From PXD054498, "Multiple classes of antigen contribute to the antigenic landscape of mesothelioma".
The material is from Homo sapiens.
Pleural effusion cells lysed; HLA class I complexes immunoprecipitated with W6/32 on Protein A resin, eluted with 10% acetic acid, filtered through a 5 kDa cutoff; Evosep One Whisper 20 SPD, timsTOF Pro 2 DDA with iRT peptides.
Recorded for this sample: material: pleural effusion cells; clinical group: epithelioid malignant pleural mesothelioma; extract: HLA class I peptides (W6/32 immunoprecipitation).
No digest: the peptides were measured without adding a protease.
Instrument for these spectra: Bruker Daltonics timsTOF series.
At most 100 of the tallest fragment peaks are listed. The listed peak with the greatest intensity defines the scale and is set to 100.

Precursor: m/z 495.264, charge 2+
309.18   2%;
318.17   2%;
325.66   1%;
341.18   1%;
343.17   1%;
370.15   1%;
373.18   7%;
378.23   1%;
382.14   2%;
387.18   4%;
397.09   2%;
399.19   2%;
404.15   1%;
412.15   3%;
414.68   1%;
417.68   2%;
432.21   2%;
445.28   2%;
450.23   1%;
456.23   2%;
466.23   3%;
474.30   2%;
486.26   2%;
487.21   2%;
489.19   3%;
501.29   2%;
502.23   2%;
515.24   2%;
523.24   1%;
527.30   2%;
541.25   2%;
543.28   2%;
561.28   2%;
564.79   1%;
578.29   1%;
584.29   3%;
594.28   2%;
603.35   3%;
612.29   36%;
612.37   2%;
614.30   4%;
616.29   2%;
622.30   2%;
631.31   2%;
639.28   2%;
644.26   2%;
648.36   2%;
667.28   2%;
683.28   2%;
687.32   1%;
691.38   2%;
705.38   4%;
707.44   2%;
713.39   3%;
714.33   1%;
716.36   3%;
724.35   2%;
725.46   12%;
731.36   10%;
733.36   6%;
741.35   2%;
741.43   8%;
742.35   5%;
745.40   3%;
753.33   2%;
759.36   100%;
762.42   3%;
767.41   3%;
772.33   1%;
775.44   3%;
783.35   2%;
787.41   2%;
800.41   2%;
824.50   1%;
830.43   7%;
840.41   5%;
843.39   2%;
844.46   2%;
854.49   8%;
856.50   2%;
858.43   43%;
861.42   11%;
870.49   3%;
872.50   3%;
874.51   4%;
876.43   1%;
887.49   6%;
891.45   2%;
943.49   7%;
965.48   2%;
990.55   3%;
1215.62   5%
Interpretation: KEEPGAFVI
Confidence: very strong
Alternative assignments: n/a
Modifications: none; Elemental formula: C46H72N10O14; Intensity explained: 58%; Protein: Tensin-4 (TNS4, Q8IZW8); Protein positions: 465-473; Order taken from the database: P4-G5
Annotated peaks: b7 at 759.36 | b8 at 858.43 | b6 at 612.29 | y8 at 861.42 | a7 at 731.36 | internal PGAF at 373.18 | a8 at 830.43 | b7-NH3 at 742.35 | b8-H2O at 840.41 | b3 at 387.18 | a6 at 584.29 | b4-H2O at 466.23 | y6 at 603.35 | b5 at 541.25 | y8-H2O at 843.39 | b7-H2O at 741.35 | precursor-H2O^2 at 486.26 | b6-H2O at 594.28 | b3-NH3 at 370.15 | b5-H2O at 523.24 | y3 at 378.23